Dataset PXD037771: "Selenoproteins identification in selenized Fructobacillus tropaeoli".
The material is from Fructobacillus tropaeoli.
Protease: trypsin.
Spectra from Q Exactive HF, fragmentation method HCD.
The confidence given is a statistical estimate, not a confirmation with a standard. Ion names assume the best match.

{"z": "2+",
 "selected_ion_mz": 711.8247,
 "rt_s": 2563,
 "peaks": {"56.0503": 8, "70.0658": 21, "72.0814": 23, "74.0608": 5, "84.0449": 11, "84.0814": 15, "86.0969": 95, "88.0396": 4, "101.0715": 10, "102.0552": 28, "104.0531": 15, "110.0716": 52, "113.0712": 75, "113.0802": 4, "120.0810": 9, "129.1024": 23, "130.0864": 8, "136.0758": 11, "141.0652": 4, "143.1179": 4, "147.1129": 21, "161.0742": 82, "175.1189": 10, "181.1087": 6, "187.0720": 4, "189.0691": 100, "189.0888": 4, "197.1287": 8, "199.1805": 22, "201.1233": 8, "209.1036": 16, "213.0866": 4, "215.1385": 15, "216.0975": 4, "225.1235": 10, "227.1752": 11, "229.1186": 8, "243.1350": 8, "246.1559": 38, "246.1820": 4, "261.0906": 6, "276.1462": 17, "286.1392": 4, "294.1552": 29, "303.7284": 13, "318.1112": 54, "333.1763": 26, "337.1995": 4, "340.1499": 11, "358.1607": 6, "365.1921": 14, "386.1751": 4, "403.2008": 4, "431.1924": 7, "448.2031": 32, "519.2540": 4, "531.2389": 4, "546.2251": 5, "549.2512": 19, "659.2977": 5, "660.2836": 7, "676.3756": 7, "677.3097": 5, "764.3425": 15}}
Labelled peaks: 147.1129 [y1 +K] | 333.1763 [y3 +GE] | 448.2031 [y4 +N[+0.9840]] | 549.2512 [y5 +T] | 677.3097 [y6 +Q] | 764.3425 [y7 +S] | 189.0691 [b2 +GM] | 318.1112 [b3 +E] | 431.1924 [b4 +L] | 546.2251 [b5 +D] | 129.1024 [y1-H2O] | 130.0864 [y1-NH3] | 531.2389 [y5-H2O] | 660.2836 [y6-NH3] | 161.0742 [a2] | 403.2008 [a4] | 187.0720 [int(GE)] | 201.1233 [int(LS)] | 215.1385 [int(EL-CO)] | 216.0975 [int(SQ)] | 225.1235 [int(EL-H2O)] | 229.1186 [int(LD)] | 243.1350 [int(EL)] | 261.0906 [int(ME)] | 340.1499 [int(ELD-H2O)] | 358.1607 [int(ELD)] | 74.0608 [imm. T] | 84.0449 [imm. E-H2O] | 84.0814 [imm. K-NH3] | 86.0969 [imm. L/I] | 88.0396 [imm. D] | 101.0715 [imm. Q] | 102.0552 [imm. E] | 104.0531 [imm. M]
Putative IDs: {"GMELDLSQTN[+0.9840]GEK": 0.99}
Precursor mass error: +0.3 ppm
Protein's organism: Fructobacillus tropaeoli